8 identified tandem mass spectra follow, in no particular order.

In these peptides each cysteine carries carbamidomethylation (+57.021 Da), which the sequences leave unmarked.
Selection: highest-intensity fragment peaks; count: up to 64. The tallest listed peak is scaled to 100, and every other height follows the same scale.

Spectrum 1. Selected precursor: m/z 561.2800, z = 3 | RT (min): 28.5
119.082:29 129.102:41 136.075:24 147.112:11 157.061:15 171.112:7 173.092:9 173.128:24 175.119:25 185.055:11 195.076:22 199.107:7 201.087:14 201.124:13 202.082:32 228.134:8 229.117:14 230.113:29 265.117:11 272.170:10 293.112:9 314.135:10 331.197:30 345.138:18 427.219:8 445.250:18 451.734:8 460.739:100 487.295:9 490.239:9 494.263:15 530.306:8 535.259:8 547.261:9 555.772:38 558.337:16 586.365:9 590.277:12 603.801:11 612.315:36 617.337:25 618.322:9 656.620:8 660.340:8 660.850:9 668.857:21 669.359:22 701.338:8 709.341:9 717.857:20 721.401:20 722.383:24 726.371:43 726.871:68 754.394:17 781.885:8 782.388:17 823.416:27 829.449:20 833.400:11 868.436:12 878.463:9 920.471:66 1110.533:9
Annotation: y1 +R (175.119); y5 (530.306); y6 +S (617.337); y7 +H (754.394); y8 +N (868.436); y10 +NQ (1110.533); y10(2+) (555.772); y11(2+) +L (612.315); y12(2+) +L (668.857); y13(2+) +D (726.371); b2 +TQ (230.113); b3 +D (345.138); y9-NH3(2+) (490.239); y10-NH3(2+) (547.261); y11-NH3(2+) (603.801); y12-NH3(2+) (660.340); y13-NH3(2+) (717.857); y14-NH3(2+) (781.885); y12(2+) iso1 (669.359); y13(2+) iso1 (726.871); y14-NH3(2+) iso1 (782.388)
Proposed sequence: TQDLLNQNHSANAVR as its M+1 isotope - highly likely
PTMs: none; Matched intensity: 37%

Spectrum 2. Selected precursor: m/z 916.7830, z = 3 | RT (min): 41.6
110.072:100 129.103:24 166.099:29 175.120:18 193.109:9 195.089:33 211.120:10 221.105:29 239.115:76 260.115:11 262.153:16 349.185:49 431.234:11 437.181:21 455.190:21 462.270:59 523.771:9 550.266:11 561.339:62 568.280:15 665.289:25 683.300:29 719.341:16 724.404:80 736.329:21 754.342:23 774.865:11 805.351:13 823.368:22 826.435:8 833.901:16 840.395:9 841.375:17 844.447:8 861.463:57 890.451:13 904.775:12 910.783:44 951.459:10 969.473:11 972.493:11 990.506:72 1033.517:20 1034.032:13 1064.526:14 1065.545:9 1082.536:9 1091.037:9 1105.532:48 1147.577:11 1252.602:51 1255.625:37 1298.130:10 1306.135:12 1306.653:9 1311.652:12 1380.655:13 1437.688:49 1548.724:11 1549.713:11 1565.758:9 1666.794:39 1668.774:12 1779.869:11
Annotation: y1 +R (175.120); y2 +S (262.153); y3 +S (349.185); y4 +L (462.270); y5 +V (561.339); y6 +Y (724.404); y7 +H (861.463); y7(2+) (431.234); y8 +E (990.506); y9 +D (1105.532); y10 +F (1252.602); y11 +Q (1380.655); y12 +G (1437.688); y12(2+) (719.341); y13 +Q (1565.758); y14 +T (1666.794); y14(2+) (833.901); y15 +I (1779.869); y15(2+) (890.451); y18(2+) +ASK (1033.517); y19(2+) +D (1091.037); y20(2+) +L (1147.577); y22(2+) +TD (1255.625); y23(2+) +T (1306.135); b2 +HT (239.115); b4 +TD (455.190); b5 +L (568.280); b6 +D (683.300); b7 +A (754.342); b8 +S (841.375); b9 +K (969.473); b12 +ITQ (1311.652); y7-NH3 (844.447); y8-H2O (972.493); y13-NH3 (1548.724); y13-NH3(2+) (774.865); b2-H2O (221.105); b4-H2O (437.181); b5-H2O (550.266); b6-H2O (665.289); b7-H2O (736.329); b8-H2O (823.368); b9-H2O (951.459); a2 (211.120); precursor-H2O(3+) (910.783); Imm-H (110.072)
Proposed sequence: HTTDLDASKITQGQFDEHYVLSSR - almost certain
PTMs: none; Precursor mass error: +4.4 ppm; Matched intensity: 84%

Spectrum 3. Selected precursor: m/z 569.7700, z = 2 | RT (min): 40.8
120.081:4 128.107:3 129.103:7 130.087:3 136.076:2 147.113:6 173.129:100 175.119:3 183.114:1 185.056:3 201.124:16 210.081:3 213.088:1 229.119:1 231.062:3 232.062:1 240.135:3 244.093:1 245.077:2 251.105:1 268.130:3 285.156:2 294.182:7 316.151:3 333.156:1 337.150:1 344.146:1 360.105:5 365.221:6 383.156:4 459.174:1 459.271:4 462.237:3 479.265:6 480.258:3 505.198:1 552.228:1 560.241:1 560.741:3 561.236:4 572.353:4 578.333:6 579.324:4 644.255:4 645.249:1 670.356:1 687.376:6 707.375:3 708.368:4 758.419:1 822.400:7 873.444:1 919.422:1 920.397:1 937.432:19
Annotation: y1 +K (147.113); y2 +F (294.182); y3 +A (365.221); y4 +N (479.265); y5 +V (578.333); y6 +E (707.375); y7 +D (822.400); y8 +D (937.432); b2 +SL (201.124); b3 +D (316.151); y1-H2O (129.103); y1-NH3 (130.087); y4-NH3 (462.237); y8-H2O (919.422); y8-NH3 (920.397); b2-H2O (183.114); a2 (173.129); int. LD (229.119); int. DD (231.062); int. DE (245.077); int. VNA (285.156); int. NAF (333.156); int. LDD (344.146); int. DDE (360.105); int. DDEV (459.174); Imm-F (120.081)
Proposed sequence: SLDDEVNAFK as its M+1 isotope - highly likely
PTMs: none; Matched intensity: 74%

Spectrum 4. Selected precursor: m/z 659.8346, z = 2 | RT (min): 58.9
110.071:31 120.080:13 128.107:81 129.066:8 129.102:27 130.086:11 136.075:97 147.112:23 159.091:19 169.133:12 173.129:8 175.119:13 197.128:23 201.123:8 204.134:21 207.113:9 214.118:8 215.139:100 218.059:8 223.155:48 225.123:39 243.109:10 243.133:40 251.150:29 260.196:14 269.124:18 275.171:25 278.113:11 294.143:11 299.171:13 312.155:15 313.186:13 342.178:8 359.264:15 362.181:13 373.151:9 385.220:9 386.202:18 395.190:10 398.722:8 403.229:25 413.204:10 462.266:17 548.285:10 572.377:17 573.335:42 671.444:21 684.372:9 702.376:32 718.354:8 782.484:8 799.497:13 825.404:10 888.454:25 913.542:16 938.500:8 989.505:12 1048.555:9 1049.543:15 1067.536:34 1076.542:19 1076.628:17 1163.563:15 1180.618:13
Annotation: y1 +K (147.112); y2 +G (204.134); y3 +A (275.171); y4 +Q (403.229); y6 +GI (573.335); y7 +E (702.376); y8 +W (888.454); y9 +T (989.505); y10 +S (1076.542); y11 +S (1163.563); b2 +[Acetyl]-LS (243.133); y1-H2O (129.102); y1-NH3 (130.086); y4-H2O (385.220); y4-NH3 (386.202); y7-H2O (684.372); b2-H2O (225.123); b3-H2O (312.155); b4-H2O (413.204); a1 (128.107); a2 (215.139); int. AG (129.066); int. GIQ (299.171); int. IQA (313.186); int. WEG (373.151); Imm-W (159.091)
Proposed sequence: [Acetyl]-LSSTWEGIQAGK - almost certain
PTMs: acetylation on the N-terminus; Precursor mass error: -1.4 ppm; Matched intensity: 51%

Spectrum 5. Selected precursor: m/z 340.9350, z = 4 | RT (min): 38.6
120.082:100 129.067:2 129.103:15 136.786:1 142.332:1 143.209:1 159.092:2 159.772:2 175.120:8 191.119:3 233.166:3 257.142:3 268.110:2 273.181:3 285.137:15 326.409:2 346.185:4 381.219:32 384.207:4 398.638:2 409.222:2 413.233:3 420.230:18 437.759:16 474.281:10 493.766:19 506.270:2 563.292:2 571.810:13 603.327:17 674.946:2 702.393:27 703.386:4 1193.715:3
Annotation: y1 +R (175.120); y3 +NG (346.185); y4 +K (474.281); y5 +E (603.327); y6 +V (702.393); y7(2+) +H (420.230); y8(2+) +F (493.766); y10(2+) +GV (571.810); y10-NH3(2+) (563.292); a2 (191.119); int. AG (129.067); int. FH-CO (257.142); int. FH (285.137); int. VFH (384.207); Imm-F (120.082)
Proposed sequence: FAGVFHVEKNGR - almost certain
PTMs: none; Precursor mass error: +4.5 ppm; Matched intensity: 71%

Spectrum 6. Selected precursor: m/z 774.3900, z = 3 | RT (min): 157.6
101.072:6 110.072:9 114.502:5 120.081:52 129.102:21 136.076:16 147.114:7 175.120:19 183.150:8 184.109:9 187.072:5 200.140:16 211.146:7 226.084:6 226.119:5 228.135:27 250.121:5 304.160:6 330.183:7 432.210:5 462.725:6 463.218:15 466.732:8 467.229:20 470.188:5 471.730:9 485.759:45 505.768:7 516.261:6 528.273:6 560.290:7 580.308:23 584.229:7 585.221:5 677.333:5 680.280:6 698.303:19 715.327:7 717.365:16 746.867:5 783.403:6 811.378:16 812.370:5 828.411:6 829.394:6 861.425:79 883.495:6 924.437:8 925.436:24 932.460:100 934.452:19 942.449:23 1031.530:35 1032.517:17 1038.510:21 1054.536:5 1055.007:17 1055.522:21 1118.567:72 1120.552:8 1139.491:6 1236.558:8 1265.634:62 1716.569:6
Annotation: y1 +R (175.120); y2 +E (304.160); y3 +Y (467.229); y4 +L (580.308); y5 +H (717.365); y7 +SG (861.425); y8 +A (932.460); y8(2+) (466.732); y9 +V (1031.530); y9(2+) (516.261); y10 +S (1118.567); y11 +F (1265.634); y13(2+) +NI (746.867); b6 (715.327); b7 +I (828.411); b8 +N (942.449); b8(2+) (471.730); b9 +I (1055.522); b9(2+) (528.273); b2-H2O (226.084); b4-NH3 (470.188); b5-H2O (584.229); b5-NH3 (585.221); b6-NH3 (698.303); b7-NH3 (811.378); b8-H2O (924.437); b8-NH3 (925.436); b8-H2O(2+) (462.725); b8-NH3(2+) (463.218); b9-NH3 (1038.510); a1 (101.072); int. IN-CO (200.140); int. IN (228.135); Imm-H (110.072); Imm-F (120.081); Imm-Y (136.076)
Proposed sequence: QDKDDIINIFSVASGHLYER as its M+1 isotope - highly likely
PTMs: none; Matched intensity: 75%

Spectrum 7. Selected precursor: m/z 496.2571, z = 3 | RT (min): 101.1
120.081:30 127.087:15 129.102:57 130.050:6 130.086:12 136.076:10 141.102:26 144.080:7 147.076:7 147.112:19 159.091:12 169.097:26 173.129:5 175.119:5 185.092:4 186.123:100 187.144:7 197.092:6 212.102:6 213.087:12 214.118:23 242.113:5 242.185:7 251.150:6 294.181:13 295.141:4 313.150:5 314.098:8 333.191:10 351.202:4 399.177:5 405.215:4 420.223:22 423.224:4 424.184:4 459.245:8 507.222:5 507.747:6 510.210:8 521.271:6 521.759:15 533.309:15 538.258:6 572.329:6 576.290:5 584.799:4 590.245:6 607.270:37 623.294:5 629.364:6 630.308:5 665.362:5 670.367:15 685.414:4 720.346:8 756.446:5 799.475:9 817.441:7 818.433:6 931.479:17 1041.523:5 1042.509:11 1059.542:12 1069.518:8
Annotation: y1 +K (147.112); y2 +W (333.191); y3 +S (420.223); y4 +I (533.309); y5 +H (670.367); y6 +F (817.441); y7 +N (931.479); y8 +Q (1059.542); b2 +NV (214.118); y1-H2O (129.102); y1-NH3 (130.086); y8-H2O (1041.523); y8-NH3 (1042.509); y8-H2O(2+) (521.271); y8-NH3(2+) (521.759); b2-NH3 (197.092); b5-NH3 (538.258); a2 (186.123); int. HI (251.150); int. NFH (399.177); Imm-F (120.081); Imm-W (159.091)
Proposed sequence: NVNVQNFHISWK as its M+1 isotope - highly likely
PTMs: none; Matched intensity: 55%

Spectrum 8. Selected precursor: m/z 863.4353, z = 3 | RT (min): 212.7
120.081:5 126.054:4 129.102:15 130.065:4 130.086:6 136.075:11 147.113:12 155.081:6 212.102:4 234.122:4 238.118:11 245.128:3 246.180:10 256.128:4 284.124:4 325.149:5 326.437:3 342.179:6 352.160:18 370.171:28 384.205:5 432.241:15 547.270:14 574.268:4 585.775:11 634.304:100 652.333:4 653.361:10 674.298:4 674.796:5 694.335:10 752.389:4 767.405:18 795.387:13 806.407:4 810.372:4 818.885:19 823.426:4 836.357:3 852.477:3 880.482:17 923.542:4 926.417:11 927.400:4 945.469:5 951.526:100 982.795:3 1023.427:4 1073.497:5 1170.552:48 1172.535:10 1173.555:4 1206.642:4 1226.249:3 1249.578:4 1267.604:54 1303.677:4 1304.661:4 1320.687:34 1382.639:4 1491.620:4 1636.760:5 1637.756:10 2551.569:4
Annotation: y1 +K (147.113); y2 +V (246.180); y4 +GE (432.241); y5 +D (547.270); y6 +F (694.335); y7 +T (795.387); y8 +M (926.417); y9 +F (1073.497); y10 +P (1170.552); y10(2+) (585.775); y11 +P (1267.604); y11(2+) (634.304); y15 (1636.760); y15(2+) (818.885); b6 (653.361); b7 +N (767.405); b7(2+) (384.205); b8 +L (880.482); b9 +A (951.526); b12 +PGT (1206.642); b13 +N (1320.687); y1-H2O (129.102); y1-NH3 (130.086); y11-H2O (1249.578); y15-NH3(2+) (810.372); b13-NH3 (1303.677); b13-NH3(2+) (652.333); int. PG (155.081); int. NP (212.102); int. PGT-H2O (238.118); int. PF (245.128); int. PGT (256.128); int. PAD (284.124); int. PPF (342.179); int. PGTN (370.171); int. PPFMT (574.268); Imm-F (120.081); y15 iso1 (1637.756)
Proposed sequence: KPADLQNLAPGTNPPFMTFDGEVK as its M+1 isotope - highly likely
PTMs: none; Matched intensity: 83%

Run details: Taxon: Homo sapiens. Digestion: trypsin. Fragmentation: HCD.